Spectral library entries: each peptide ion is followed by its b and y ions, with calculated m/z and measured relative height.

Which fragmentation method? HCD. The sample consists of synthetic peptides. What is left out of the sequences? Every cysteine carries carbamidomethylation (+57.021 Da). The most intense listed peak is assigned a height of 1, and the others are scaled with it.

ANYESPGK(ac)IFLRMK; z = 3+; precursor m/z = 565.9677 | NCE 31
(147.113 0.06) y1 | (186.087 0.26) b2 | (278.153 0.02) y2 | (349.151 0.04) b3 | (404.249 0.02) y6 2+ | (434.254 0.07) y3 | (489.302 0.02) y7 2+ | (517.813 0.11) y8 2+ |
(547.338 0.08) y4 | (566.339 0.95) y9 2+ | (609.855 1.00) y10 2+ | (674.376 0.33) y11 2+ | (694.407 0.27) y5 | (755.908 0.45) y12 2+ | (807.491 0.24) y6 | (812.929 0.04) y13 2+ |
(977.596 0.04) y7 | (1034.618 0.10) y8 | (1131.671 0.13) y9 | (1218.703 0.05) y10

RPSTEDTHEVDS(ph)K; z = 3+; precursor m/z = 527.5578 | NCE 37
(147.113 0.06) y1 | (254.161 0.04) b2 | (442.241 0.07) b4 | (462.712 0.24) b8 2+ | (527.233 0.36) b9 2+ | (571.283 0.13) b5 | (576.768 0.08) b10 2+ | (634.281 0.14) b11 2+ |
(686.310 1.00) b6 | (787.358 0.44) b7

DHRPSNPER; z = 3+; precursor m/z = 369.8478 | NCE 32
(175.119 1.00) y1 | (201.111 0.22) y3 2+ | (253.093 0.30) b2 | (304.162 0.22) y2 | (401.214 0.69) y3 | (409.194 0.08) b3 | (428.225 0.48) y7 2+ | (496.755 0.10) y8 2+ |
(515.257 0.11) y4 | (602.289 0.11) y5 | (699.342 0.12) y6 | (707.322 0.09) b6

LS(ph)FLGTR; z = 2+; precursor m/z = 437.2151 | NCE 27
(175.119 0.08) y1 | (223.640 0.03) y4 2+ | (276.167 0.06) y2 | (281.090 0.21) b2 | (297.174 0.02) y5 2+ | (333.188 1.00) y3 | (428.158 0.03) b3 | (446.272 0.74) y4 |
(593.341 0.72) y5 | (760.339 0.30) y6

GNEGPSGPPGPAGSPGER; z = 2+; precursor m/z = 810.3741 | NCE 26
(175.119 0.12) y1 | (458.236 0.55) y4 | (511.257 1.00) y11 2+ | (539.767 0.12) y12 2+ | (545.268 0.14) y5 | (599.242 0.24) b7 | (602.289 0.27) y6 | (631.810 0.69) y14 2+ |
(660.321 0.73) y15 2+ | (724.842 0.08) y16 2+ | (770.379 0.33) y8 | (827.401 0.14) y9 | (924.453 0.55) y10 | (1021.506 1.00) y11 | (1078.528 0.45) y12 | (1165.560 0.12) y13 |
(1262.612 0.22) y14

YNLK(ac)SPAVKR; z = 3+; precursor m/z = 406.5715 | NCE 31
(175.119 0.22) y1 | (237.163 0.01) y4 2+ | (278.114 0.22) b2 | (285.690 0.23) y5 2+ | (303.214 0.11) y2 | (329.206 0.13) y6 2+ | (391.198 0.04) b3 | (402.282 0.16) y3 |
(414.259 0.19) y7 2+ | (470.801 0.11) y8 2+ | (473.319 0.16) y4 | (527.822 0.06) y9 2+ | (570.372 0.82) y5 | (657.404 1.00) y6 | (827.510 0.33) y7

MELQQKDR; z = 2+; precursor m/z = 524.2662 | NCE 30
(175.119 0.34) y1 | (261.090 0.93) b2 | (290.146 0.14) y2 | (337.683 0.06) y5 2+ | (374.174 0.13) b3 | (394.225 1.00) y6 2+ | (418.241 0.23) y3 | (458.746 0.48) y7 2+ |
(502.233 0.06) b4 | (546.299 0.59) y4 | (674.358 0.76) y5 | (787.442 1.00) y6 | (873.413 0.09) b7 | (916.485 0.41) y7

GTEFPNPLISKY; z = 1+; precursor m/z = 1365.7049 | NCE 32
(288.119 0.15) b3 | (310.176 0.08) y2 | (397.208 0.16) y3 | (435.187 0.13) b4 | (510.292 0.14) y4 | (646.283 0.12) b6 | (720.429 1.00) y6 | (743.336 0.11) b7 |
(856.420 0.41) b8 | (931.525 0.60) y8 | (969.504 0.30) b9 | (1078.593 0.22) y9

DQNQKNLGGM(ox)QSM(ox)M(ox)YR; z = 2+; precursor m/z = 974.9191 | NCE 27
(175.119 0.35) y1 | (244.093 0.39) b2 | (338.182 0.11) y2 | (358.136 0.22) b3 | (485.218 0.18) y3 | (486.194 0.56) b4 | (614.289 0.20) b5 | (632.253 0.09) y4 |
(719.285 0.14) y5 | (728.332 0.53) b6 | (732.326 0.29) y12 2+ | (796.355 0.32) y13 2+ | (841.416 0.75) b7 | (847.344 0.17) y6 | (853.376 0.69) y14 2+ | (898.438 0.22) b8 |
(917.406 1.00) y15 2+ | (994.379 0.09) y7 | (1051.401 0.18) y8 | (1108.422 0.76) y9 | (1221.506 0.31) y10 | (1335.549 0.37) y11

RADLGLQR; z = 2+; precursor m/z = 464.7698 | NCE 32
(175.119 0.52) y1 | (228.146 0.03) b2 | (303.178 0.03) y2 | (313.685 0.02) b6 2+ | (343.172 0.47) b3 | (416.262 0.02) y3 | (456.257 1.00) b4 | (473.283 0.09) y4 |
(513.278 0.26) b5 | (586.367 0.57) y5 | (626.362 0.33) b6 | (701.394 0.15) y6 | (754.421 0.21) b7 | (772.431 0.31) y7